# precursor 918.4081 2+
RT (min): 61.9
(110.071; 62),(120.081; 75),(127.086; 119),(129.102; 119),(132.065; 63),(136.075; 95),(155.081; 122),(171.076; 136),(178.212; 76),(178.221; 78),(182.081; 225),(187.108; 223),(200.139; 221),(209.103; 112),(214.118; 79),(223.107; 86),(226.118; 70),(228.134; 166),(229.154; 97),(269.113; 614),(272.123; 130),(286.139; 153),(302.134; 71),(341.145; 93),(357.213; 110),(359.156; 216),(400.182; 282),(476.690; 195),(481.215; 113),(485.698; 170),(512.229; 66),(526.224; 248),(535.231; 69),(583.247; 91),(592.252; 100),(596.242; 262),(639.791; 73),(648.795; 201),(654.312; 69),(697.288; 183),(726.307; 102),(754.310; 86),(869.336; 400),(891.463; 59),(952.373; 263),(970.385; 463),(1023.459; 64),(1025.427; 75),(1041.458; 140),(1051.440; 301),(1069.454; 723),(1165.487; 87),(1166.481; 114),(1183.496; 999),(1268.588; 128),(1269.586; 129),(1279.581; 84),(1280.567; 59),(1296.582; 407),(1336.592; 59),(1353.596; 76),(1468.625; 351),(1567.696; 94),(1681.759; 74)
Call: HAGSGADTGDTVNIGDVSY
Chance of being right: 99%
Modifications: none; Monoisotopic mass: 1834.7969 Da; Error: +2.6 ppm; Backbone bonds with an ion: 14 of 18; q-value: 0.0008; From protein: von Willebrand factor A domain-containing protein 8 (VWA8, A3KMH1); Taxon: Homo sapiens; Measured neutral mass: 1834.802 Da; Order taken from the database: H1-A2, G3-A6
Peak annotations: y1 +Y (182.081), y2 +S (269.113), b2 +HA (209.103), b6 (481.215), b7 +D (596.242), b8 +T (697.288), b9 +G (754.310), b10 +D (869.336), b11 +T (970.385), b11²⁺ (485.698), b12 +V (1069.454), b12²⁺ (535.231), b13 +N (1183.496), b13²⁺ (592.252), b14 +I (1296.582), b14²⁺ (648.795), b15 +G (1353.596), b16 +D (1468.625), b17 +V (1567.696), b11-H2O (952.373), b11-H2O²⁺ (476.690), b12-H2O (1051.440), b12-H2O²⁺ (526.224), b13-H2O (1165.487), b13-H2O²⁺ (583.247), b14-H2O²⁺ (639.791), b16-NH3²⁺ (726.307), a12 (1041.458), a14 (1268.588), int VS (187.108), int NI-CO (200.139), int VN (214.118), int NI (228.134), int GDV (272.123), int IGD (286.139), int DVS (302.134), int GDVS (359.156), int NIGD (400.182), imm(H) (110.071), imm(Y) (136.075), b13-H2O isotope (1166.481), a14 isotope (1269.586)

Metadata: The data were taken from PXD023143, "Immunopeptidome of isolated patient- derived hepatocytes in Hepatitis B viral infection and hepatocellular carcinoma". Taxonomy: Homo sapiens. Experimental condition: extract: HLA-I bound peptides (immunoprecipitation). Enzyme: none (no digestion step). Instrument: Orbitrap Fusion Lumos (fragmentation by HCD).